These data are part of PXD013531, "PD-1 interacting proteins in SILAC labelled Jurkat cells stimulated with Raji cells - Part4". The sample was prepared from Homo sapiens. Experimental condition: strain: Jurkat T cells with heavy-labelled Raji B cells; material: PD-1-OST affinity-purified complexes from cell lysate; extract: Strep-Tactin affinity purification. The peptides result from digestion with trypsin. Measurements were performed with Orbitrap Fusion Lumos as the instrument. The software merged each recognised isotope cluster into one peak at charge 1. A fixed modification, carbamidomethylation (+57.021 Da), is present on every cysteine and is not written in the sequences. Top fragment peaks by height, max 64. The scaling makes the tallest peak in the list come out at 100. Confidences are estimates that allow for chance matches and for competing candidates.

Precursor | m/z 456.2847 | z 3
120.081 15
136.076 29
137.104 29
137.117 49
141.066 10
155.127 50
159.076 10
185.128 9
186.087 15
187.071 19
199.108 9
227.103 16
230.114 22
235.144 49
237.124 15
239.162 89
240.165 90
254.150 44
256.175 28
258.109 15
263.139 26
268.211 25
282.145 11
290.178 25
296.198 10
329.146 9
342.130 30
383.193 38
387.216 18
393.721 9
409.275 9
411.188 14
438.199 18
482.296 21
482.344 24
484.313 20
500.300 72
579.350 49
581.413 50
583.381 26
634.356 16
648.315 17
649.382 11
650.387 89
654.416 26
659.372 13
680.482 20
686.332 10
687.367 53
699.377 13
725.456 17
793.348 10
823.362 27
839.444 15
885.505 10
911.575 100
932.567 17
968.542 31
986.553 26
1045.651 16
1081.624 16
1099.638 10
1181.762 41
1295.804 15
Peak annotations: y1 155.127, y2 268.211, y4 482.344, y5 581.413, y6 680.482, y7^2 409.275, y8 932.567, y9 1045.651, y10 1181.762, y11 1295.804, b2 186.087, b6 687.367, b7^2 393.721, b8 885.505, b9 986.553, b10 1099.638, y1-18 137.117, b9-18 968.542, b10-18 1081.624, a6 659.372
Peptide matches:
1) ANK[Label:13C(6)15N(2)]LDHVVTIIK[Label:13C(6)15N(2)] | 99%
PTMs: a heavy SILAC label on K3 and a heavy SILAC label on K12 | Formula: C49[13C]12H107N13[15N]4O17 | Monoisotopic mass: 1365.8315 Da | Precursor mass error: +0.6 ppm | Intensity explained: 29% | Organism: Homo sapiens | Observed mass: 1365.832 Da